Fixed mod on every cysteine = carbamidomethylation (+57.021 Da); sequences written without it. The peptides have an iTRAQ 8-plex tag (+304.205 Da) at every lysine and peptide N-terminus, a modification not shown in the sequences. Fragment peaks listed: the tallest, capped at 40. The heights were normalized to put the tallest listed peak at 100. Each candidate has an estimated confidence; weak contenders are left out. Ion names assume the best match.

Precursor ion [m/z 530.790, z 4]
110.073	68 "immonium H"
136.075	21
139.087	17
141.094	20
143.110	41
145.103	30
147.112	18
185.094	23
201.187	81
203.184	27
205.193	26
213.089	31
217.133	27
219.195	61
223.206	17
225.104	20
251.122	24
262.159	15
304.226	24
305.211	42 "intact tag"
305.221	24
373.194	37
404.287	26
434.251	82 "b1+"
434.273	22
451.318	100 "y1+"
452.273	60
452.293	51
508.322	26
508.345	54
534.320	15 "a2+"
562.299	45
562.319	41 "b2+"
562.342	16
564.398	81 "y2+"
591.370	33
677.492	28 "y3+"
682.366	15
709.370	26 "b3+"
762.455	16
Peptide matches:
- EQFTMFMSHLLK (confident)
PTMs: only the fixed ones
Formula: C83[13C]14H154N22[15N]2O24S2
Calculated monoisotopic mass: 2119.1420 Da
Matched intensity: 34%
Bonds covered: 6 of 11
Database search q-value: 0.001
Protein match: MTOR-associated protein MEAK7 (MEAK7, A0ABI7WN76)
Taxon: Felis catus

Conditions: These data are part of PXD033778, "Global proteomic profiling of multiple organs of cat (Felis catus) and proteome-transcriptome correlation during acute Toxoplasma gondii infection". Sampled organism(s): Felis catus. Experimental condition: time: 7 days post-infection. Protease for the digest: trypsin. The spectra were recorded on TripleTOF 5600.